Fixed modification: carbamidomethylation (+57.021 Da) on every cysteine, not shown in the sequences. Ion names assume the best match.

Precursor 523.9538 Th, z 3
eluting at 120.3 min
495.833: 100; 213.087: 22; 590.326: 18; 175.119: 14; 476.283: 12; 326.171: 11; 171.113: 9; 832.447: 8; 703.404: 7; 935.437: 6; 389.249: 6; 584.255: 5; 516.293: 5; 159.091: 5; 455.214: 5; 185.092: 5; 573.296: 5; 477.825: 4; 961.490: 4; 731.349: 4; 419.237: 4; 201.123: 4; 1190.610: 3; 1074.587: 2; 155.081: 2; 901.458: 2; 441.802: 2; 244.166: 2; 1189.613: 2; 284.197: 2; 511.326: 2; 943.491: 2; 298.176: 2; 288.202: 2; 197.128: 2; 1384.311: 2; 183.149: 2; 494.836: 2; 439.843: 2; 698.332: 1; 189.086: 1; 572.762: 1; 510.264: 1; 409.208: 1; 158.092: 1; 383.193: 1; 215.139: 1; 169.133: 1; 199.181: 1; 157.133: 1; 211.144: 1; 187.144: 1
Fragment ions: 175.119 is y1 +R | 288.202 is y2 +L | 389.249 is y3 +T | 476.283 is y4 +S | 590.326 is y5 +N | 703.404 is y6 +I | 832.447 is y7 +E | 961.490 is y8 +E | 1074.587 is y9 +I | 1189.613 is y10 +D | 171.113 is b2 +GL | 284.197 is b3 +L | 158.092 is y1-NH3 | 573.296 is y5-NH3 | 943.491 is y8-H2O | 326.171 is int. LPD | 455.214 is int. PDIE | 584.255 is int. PDIEE | 1190.610 is y10 iso1
Best candidate: GLLPDIEEINSTLR
Reliability: 0.99
Error: -0.9 ppm
Species: Ruegeria pomeroyi
Neutral mass: 1568.840 Da
Order not fixed by the main ion series: G1-L2

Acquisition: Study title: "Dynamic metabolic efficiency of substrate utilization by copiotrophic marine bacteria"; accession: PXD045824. Organisms in this study: Alteromonas macleodii and Ruegeria pomeroyi DSS-3. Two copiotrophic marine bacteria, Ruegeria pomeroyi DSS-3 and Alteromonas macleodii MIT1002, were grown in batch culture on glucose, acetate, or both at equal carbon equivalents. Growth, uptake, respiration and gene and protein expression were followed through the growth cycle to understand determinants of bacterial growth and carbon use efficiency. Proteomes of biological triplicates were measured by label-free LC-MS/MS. Recorded for this sample: strain: DSS-3; material: cells; medium: acetate. Digestion of the proteins employed trypsin. The instrument in this experiment was Orbitrap Fusion.